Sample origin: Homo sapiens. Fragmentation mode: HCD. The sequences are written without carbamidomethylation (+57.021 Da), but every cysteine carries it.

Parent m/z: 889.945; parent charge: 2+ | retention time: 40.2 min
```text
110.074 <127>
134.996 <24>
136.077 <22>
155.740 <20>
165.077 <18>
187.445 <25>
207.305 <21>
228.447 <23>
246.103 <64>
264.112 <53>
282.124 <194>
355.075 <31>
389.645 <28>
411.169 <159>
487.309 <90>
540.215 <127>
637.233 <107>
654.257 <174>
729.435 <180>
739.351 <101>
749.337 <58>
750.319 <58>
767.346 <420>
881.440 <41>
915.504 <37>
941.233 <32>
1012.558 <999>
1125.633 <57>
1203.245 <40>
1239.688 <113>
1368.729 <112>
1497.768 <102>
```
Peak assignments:
y4: 487.309
y6 +LE: 729.435
y8 +AD: 915.504
y9 +P: 1012.558
y10 +L: 1125.633
y11 +N: 1239.688
y12 +E: 1368.729
y13 +E: 1497.768
b3 +GSH: 282.124
b4 +E: 411.169
b5 +E: 540.215
b6 +N: 654.257
b7 +L: 767.346
b3-H2O: 264.112
b6-NH3: 637.233
b7-H2O: 749.337
b7-NH3: 750.319
a7: 739.351
p-NH3^2: 881.440
immonium H: 110.074
Suggested sequence: GSHEENLPADLEALQR
Estimated confidence: good
Modifications: none | Calculated monoisotopic mass: 1777.8595 Da | Backbone bonds with an ion: 8 of 15 | Protein: Gap junction gamma-1 protein (GJC1, P36383) | Protein's organism: Homo sapiens | Observed mass: 1777.875 Da | Order not shown by the fragments: G1-H3, A9-D10, L11-E12, A13-R16